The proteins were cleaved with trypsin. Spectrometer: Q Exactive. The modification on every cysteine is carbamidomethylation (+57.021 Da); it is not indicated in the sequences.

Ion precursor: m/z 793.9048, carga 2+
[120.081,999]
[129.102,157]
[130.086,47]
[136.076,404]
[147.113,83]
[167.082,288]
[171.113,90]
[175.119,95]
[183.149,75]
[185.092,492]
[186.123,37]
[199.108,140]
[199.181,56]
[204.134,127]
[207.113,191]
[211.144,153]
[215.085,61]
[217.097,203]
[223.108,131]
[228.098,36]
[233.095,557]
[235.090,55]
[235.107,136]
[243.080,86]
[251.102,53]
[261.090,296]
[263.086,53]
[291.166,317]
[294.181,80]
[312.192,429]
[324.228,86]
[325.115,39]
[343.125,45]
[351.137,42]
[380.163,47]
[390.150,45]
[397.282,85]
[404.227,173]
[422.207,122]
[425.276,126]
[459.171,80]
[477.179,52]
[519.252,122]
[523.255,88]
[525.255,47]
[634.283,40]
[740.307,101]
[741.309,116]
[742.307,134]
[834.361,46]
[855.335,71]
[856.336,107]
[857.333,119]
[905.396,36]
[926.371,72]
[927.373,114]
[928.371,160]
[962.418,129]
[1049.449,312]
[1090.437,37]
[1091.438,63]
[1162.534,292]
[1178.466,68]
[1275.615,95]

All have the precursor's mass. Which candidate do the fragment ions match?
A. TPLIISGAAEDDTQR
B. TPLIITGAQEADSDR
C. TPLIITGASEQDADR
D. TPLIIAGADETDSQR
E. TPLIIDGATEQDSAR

Answer A: TPLIISGAAEDDTQR. The counts of b and y ions that match are 13 for A, 7 for B, 7 for C, 7 for D and 7 for E.

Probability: 0.99
Interpreted peaks:
y1+ 175.119
y3+ 404.227
y4+ 519.252
y5+ 634.283
y7+ 834.361
y8+ 905.396
y9+ 962.418
y10+ 1049.449
y11+ 1162.534
y12+ 1275.615
b2+ 199.108
b3+ 312.192
b4+ 425.276
b3-H2O+ 294.181
a2+ 171.113
a4+ 397.282
PLI internal 324.228
Another precursor seems to contribute: EMFSYADGCTMSGK (2+, m/z 792.31): y1+ 147.113, y2+ 204.134, b2+ 261.090, y3+ 291.166, y4+ 422.207, y5+ 523.255, y7+ 740.307, y8+ 855.335, y9+ 926.371